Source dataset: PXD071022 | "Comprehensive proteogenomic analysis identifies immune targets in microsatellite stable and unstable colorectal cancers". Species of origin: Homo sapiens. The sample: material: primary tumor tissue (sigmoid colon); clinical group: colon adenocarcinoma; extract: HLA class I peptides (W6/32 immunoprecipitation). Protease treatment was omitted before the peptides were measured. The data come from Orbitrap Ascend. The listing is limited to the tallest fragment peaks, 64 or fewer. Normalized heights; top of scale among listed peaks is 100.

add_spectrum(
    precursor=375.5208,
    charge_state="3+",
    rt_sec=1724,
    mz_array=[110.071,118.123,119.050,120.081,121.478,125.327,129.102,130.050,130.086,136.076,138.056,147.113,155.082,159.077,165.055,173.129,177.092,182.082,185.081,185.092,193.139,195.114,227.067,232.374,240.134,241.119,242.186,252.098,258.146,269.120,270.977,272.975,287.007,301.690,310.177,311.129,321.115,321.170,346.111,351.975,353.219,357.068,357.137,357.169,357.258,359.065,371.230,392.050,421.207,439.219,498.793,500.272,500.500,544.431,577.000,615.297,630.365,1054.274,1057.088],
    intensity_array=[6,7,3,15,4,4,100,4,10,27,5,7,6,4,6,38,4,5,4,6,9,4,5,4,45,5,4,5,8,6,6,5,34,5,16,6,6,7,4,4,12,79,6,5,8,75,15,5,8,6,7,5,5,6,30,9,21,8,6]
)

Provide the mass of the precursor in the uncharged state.
1123.541 Da, from (m/z − 1.00728) × 3.

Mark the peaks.
m/z 136.08: Imm-Y
m/z 182.08: y1
m/z 240.13: b2-H2O
m/z 241.12: b2-NH3
m/z 258.15: b2
m/z 310.18: y2
m/z 353.22: b3-H2O
m/z 371.23: b3
m/z 421.21: y3-H2O
m/z 439.22: y3
m/z 500.27: b4
m/z 615.30: b5

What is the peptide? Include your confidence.
KEIEDAEKY
Estimated probability: 99%

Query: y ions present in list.
y1, y2 and y3.

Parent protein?
S-adenosylhomocysteine hydrolase-like protein 1 (AHCYL1, O43865), residues 20 to 28.